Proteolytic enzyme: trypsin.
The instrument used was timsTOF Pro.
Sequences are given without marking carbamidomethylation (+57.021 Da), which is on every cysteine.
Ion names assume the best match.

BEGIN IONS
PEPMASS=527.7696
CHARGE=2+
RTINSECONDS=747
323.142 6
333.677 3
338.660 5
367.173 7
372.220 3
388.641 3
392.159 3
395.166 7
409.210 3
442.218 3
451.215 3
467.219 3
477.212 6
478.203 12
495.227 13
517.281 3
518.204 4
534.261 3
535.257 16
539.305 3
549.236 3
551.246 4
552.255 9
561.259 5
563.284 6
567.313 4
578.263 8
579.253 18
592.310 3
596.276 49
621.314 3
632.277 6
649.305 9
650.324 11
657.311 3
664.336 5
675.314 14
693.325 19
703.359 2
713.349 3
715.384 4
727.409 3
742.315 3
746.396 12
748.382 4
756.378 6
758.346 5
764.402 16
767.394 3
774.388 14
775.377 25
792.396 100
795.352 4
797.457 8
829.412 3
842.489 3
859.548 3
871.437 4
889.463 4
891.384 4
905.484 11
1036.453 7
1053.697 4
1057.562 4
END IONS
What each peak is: 367.173: b3 +QTH | 495.227: b4 +Q | 596.276: b5 +T | 693.325: b6 +P | 792.396: b7 +V | 905.484: b8 +I | 477.212: b4-H2O | 478.203: b4-NH3 | 578.263: b5-H2O | 579.253: b5-NH3 | 675.314: b6-H2O | 338.660: b6-NH3++ | 774.388: b7-H2O | 775.377: b7-NH3 | 764.402: a7
Candidate: QTHQTPVIM
Reliability: 0.99
Runners-up: none close
Modifications: none
Formula: C45H75N13O14S
Calculated monoisotopic mass: 1053.5277 Da
Mass error: -2.9 ppm
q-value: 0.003